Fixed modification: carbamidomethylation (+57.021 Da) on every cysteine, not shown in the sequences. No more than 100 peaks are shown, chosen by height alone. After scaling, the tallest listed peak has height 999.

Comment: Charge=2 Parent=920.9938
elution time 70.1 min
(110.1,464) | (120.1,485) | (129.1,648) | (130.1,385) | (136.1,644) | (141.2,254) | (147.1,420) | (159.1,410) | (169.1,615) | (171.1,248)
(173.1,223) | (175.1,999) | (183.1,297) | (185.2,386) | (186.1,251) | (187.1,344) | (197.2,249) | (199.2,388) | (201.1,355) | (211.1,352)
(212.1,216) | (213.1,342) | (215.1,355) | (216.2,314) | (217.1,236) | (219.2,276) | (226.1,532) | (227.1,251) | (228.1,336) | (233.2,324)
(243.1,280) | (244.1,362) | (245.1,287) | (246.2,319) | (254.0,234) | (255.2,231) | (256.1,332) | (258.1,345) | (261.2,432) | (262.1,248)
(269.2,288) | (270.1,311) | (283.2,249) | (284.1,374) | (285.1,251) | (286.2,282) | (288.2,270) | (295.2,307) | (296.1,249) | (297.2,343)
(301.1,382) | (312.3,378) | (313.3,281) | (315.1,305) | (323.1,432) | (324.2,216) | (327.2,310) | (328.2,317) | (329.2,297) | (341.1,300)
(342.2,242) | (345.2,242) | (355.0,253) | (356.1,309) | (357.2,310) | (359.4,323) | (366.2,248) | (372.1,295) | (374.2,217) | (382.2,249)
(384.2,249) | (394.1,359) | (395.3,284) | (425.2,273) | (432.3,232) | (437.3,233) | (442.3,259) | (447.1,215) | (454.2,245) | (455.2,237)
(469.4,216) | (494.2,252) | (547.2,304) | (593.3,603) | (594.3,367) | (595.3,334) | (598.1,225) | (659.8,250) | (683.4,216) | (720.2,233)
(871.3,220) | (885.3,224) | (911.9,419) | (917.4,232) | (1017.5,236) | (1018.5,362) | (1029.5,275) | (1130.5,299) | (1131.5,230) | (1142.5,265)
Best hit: SLGNTLLLSASEETIHR [90%]
Modified residues: none; Monoisotopic mass: 1839.9690 Da; Mass error: +2.2 ppm; Explained intensity: 16%; Backbone bonds with an ion: 9 of 16
Labelled peaks: 110.1 -> imm. H, 173.1 -> a2, 175.1 -> y1, 183.1 -> b2-H2O, 201.1 -> b2, 258.1 -> b3, 312.3 -> y2, 355.0 -> b4-NH3, 372.1 -> b4, 425.2 -> y3, 871.3 -> y7, 911.9 -> parent-H2O++, 1029.5 -> y9, 1142.5 -> y10

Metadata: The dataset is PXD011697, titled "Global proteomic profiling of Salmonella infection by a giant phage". The biological material was derived from Salmonella phage SPN3US. The sample: material: cells; medium: M9CA medium with glucose. The digesting enzyme was trypsin. Instrument: Orbitrap Fusion Lumos. Expect fragment mass errors of up to 0.5 m/z.